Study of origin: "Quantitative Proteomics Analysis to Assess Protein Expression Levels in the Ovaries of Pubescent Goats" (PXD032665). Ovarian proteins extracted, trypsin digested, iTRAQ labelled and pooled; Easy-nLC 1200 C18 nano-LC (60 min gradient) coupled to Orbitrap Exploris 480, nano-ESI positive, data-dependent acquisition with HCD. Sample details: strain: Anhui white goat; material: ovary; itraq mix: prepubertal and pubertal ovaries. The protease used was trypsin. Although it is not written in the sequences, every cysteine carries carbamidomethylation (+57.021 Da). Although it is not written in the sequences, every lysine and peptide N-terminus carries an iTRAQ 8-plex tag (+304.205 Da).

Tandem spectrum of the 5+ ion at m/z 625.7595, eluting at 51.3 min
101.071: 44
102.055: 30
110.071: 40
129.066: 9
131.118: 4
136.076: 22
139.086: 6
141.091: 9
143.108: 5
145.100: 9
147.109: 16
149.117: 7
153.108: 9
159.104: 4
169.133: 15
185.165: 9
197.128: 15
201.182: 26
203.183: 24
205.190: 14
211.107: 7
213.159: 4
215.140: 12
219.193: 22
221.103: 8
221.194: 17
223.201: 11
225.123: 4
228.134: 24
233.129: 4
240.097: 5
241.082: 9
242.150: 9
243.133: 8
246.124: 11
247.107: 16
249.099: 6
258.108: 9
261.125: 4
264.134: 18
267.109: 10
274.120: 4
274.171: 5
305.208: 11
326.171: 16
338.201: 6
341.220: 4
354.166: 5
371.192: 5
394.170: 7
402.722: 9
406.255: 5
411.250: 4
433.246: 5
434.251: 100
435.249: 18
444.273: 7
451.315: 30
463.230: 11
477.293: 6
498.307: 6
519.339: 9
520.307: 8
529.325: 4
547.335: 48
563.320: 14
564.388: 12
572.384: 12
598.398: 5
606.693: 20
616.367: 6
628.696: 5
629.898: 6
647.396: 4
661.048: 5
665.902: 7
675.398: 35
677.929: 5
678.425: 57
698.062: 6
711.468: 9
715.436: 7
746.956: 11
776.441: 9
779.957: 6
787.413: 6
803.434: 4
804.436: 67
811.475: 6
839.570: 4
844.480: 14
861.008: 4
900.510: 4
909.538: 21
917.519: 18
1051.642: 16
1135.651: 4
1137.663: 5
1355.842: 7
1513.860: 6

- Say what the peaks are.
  {"101.071": "imm Q", "102.055": "imm E", "110.071": "imm H", "136.076": "imm Y", "169.133": "internal PV-CO", "185.165": "internal LV-CO", "197.128": "internal PV", "213.159": "internal LV", "215.140": "internal EL-CO", "225.123": "internal EL-H2O", "228.134": "internal VQ", "240.097": "internal QE-H2O", "242.150": "internal LQ", "243.133": "internal EL", "249.099": "internal EH-H2O", "258.108": "internal QE", "267.109": "internal EH", "305.208": "tag ion", "326.171": "internal PVE", "371.192": "internal LQE", "406.255": "a1", "434.251": "b1", "451.315": "y1", "463.230": "internal PVEH", "498.307": "y7+++", "519.339": "a2", "529.325": "b2-H2O", "547.335": "b2", "572.384": "y4++", "606.693": "y10+++", "629.898": "y5++", "647.396": "a3", "661.048": "y11+++", "675.398": "b3", "678.425": "y6++", "711.468": "y3", "746.956": "y7++", "776.441": "a4", "787.413": "b4-NH3", "804.436": "b4", "811.475": "y8++", "861.008": "y9++", "909.538": "y10++", "917.519": "b5", "1355.842": "y6"}

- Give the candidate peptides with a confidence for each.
  ELQELVQYPVEHPDKFLK
Conf.: 0.99
Other candidates: none

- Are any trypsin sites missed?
  After K15; 1 in total.

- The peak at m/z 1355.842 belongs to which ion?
  m/z 1355.842 represents y6, namely the last 6 residues (PDKFLK), charge 1+.

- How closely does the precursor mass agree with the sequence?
  Taking 625.7620 as the calculated m/z, the error equals -4.0 ppm.

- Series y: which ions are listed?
  y1, y3, y4, y5, y6, y7, y8, y9, y10 and y11.